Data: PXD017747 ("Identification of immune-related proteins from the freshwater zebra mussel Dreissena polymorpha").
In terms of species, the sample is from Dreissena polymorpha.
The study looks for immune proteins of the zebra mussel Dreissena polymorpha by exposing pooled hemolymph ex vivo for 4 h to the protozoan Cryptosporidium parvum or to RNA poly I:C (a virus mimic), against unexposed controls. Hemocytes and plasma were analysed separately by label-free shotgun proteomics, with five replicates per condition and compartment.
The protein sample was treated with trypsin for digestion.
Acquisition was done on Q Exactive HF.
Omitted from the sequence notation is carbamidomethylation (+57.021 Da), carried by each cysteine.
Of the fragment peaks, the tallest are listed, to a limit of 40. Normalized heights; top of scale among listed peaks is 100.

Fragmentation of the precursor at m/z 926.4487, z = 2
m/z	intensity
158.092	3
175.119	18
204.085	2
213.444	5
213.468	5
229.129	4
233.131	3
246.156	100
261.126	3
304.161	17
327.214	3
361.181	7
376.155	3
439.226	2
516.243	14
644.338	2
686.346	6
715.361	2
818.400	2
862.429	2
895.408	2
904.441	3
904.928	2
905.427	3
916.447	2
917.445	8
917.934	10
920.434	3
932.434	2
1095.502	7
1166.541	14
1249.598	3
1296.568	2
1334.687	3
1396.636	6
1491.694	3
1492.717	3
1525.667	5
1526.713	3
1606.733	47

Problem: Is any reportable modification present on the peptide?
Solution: No reportable modification.

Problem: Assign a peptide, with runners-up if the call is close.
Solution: VARETEAYNSQIEDAR (firm)

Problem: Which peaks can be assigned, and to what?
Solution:
158.092 → y1-NH3+
175.119 → y1+
229.129 → y2-NH3+
246.156 → y2+
327.214 → b3+
361.181 → y3+
439.226 → b4-NH3+
686.346 → b6+
818.400 → y7+
917.445 → precursor-H2O++
917.934 → precursor-NH3++
920.434 → b8+
932.434 → y8+
1095.502 → y9+
1166.541 → y10+
1396.636 → y12+
1491.694 → b13+
1525.667 → y13+
1606.733 → b14+
Probably mixed in: M(+15.99)LDAEDM(+15.99)VNSAKPDER (2+, m/z 926.90): b2+ 261.126, y2+ 304.161, b3+ 376.155, y4+ 516.243, y5+ 644.338, y8+ 916.447